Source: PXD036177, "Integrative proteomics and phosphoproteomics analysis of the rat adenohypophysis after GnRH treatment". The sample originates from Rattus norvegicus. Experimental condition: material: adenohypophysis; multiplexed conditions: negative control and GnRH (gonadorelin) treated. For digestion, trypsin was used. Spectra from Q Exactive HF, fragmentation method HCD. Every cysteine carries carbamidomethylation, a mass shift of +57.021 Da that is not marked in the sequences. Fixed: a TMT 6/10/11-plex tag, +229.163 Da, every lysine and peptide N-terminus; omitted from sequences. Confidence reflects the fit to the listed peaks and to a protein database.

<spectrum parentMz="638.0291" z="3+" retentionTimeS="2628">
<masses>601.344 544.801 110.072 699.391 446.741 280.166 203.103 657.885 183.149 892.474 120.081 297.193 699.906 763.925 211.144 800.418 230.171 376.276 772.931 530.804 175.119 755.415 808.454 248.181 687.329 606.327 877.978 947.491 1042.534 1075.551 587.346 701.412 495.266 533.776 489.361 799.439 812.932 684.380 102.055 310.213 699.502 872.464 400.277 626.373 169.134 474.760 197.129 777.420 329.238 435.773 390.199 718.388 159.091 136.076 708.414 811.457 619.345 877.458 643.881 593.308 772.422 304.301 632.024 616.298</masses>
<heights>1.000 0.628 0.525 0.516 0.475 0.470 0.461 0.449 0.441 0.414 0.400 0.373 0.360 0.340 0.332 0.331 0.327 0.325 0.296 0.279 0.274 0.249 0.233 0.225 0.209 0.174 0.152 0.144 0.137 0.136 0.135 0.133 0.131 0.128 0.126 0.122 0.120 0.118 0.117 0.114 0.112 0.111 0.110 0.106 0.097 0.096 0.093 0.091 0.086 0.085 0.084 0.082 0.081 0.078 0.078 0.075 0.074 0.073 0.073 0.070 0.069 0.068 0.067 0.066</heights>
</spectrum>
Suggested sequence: GNLSLRPEDGVWALR [0.95]
PTMs: only the fixed ones
Monoisotopic mass: 1911.0529 Da
Precursor error: +6.5 ppm
Protein match: Tripartite motif-containing protein 26 (Trim26, P62603)
Location: 453-467
Measured neutral mass: 1911.065 Da
Order taken from the database: G1-R6, P7-D9, G10-V11
Peak labels: {"102.06": "imm E", "159.09": "imm W", "175.12": "y1", "230.17": "intact tag", "435.77": "b6++", "606.33": "b9++", "632.02": "parent-H2O+++", "684.38": "b11++", "701.41": "y6", "777.42": "b12++", "812.93": "b13++", "1042.53": "y9"}